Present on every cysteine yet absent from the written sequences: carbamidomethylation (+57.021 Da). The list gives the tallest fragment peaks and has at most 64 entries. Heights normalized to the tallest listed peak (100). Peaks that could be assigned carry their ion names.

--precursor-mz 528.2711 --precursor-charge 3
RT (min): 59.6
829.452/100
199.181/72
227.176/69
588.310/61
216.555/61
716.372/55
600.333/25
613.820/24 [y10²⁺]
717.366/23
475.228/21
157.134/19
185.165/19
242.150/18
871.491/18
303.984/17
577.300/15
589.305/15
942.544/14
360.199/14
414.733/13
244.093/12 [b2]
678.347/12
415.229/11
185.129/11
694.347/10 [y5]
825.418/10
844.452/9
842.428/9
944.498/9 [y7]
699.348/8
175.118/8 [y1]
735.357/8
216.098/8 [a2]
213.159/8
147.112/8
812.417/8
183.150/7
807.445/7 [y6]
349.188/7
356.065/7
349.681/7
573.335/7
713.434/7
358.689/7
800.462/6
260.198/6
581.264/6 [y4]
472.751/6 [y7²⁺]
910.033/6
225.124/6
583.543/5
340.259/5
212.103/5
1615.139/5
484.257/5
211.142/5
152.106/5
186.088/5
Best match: NEIPNAHILDQYR (90%)
Modified residues: none
Formula: C69H107N21O22
Precursor error: +1.0 ppm
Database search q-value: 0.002
Protein's organism: Danio rerio
Measured neutral mass: 1581.791 Da
Order taken from the database: N1-E2, P4-A6, D10-Y12
Likely interfering peptide: ETFTDIMAK (2+), giving 147.112 is y1 | 349.188 is y3 | 577.300 is y5 | 678.347 is y6 | 825.418 is y7

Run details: Sample: Danio rerio. Study of the role of Bbs1/BBSome in zebrafish photoreceptor outer segment protein composition. Outer segments were mechanically isolated and sucrose-gradient enriched from adult (5 month) zygotic bbs1 mutants and wild-type sibling controls (4 pooled samples each) and analysed by label-free quantitative proteomics. Sample details: material: photoreceptor outer segments (retina); genotype: bbs1 knockout; time: adult, 5 months; extract: sucrose gradient enriched outer segments. The sample was digested using trypsin. Mass spectrometer Q Exactive HF, fragmentation HCD.